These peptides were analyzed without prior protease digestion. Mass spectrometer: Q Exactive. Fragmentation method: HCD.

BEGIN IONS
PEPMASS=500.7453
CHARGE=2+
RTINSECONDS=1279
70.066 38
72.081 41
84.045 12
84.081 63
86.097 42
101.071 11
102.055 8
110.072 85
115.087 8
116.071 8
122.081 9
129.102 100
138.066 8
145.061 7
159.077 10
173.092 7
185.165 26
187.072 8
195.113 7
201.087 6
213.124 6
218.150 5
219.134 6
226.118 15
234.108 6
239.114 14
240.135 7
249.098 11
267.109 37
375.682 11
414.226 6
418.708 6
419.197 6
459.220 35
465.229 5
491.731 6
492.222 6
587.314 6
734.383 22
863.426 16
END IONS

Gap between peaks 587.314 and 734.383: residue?
A difference of 147.069 is observed; it matches phenylalanine (F), residue mass 147.068.

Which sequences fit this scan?
HEFKPQSGA 99%

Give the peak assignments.
70.066 is Imm-P, 84.045 is Imm-E-H2O, 84.081 is Imm-K-NH3, 101.071 is Imm-Q, 102.055 is Imm-E, 110.072 is Imm-H, 145.061 is int. SG, 226.118 is int. PQ, 234.108 is y3, 239.114 is a2, 249.098 is b2-H2O, 267.109 is b2, 375.682 is b6-NH3++, 418.708 is b7-H2O++, 419.197 is b7-NH3++, 459.220 is y5, 587.314 is y6, 734.383 is y7, 863.426 is y8

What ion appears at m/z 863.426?
You are looking at y8 at m/z 863.426, which corresponds to the last 8 residues (EFKPQSGA), charge 1+.

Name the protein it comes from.
Mitotic checkpoint serine/threonine-protein kinase BUB1 (BUB1, O43683), residues 413 to 421.

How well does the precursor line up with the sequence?
The theoretical value, m/z 500.7460, yields a relative error of -1.3 ppm.

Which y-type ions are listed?
y3, y5, y6, y7 and y8.